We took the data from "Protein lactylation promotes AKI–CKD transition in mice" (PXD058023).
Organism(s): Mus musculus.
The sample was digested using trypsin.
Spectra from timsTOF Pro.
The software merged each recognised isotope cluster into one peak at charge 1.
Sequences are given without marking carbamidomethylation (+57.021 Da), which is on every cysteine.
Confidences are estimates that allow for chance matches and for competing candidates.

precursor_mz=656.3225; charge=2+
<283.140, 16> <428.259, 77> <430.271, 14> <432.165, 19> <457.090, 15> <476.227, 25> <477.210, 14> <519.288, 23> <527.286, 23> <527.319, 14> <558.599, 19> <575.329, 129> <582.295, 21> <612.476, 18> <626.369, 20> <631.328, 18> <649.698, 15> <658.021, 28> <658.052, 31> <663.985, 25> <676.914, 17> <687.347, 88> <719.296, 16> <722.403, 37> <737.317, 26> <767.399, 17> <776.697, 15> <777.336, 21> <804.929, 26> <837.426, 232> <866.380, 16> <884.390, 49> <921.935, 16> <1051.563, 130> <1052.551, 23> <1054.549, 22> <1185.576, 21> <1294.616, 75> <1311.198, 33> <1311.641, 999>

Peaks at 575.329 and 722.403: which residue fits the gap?
The distance between the peaks is 147.074, which fits the residue mass of phenylalanine (F), 147.068.

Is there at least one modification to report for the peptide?
Affirmative: hydroxyisobutyrylation on K3.

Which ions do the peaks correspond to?
428.259 y_4; 575.329 y_5; 582.295 y_9-NH3²⁺; 719.296 b_5-H2O; 722.403 y_6; 737.317 b_5; 837.426 y_7; 866.380 b_6-H2O; 884.390 b_6; 1051.563 y_8; 1311.641 p

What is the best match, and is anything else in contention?
* MEK[+86.0368]DFFPVGR	90%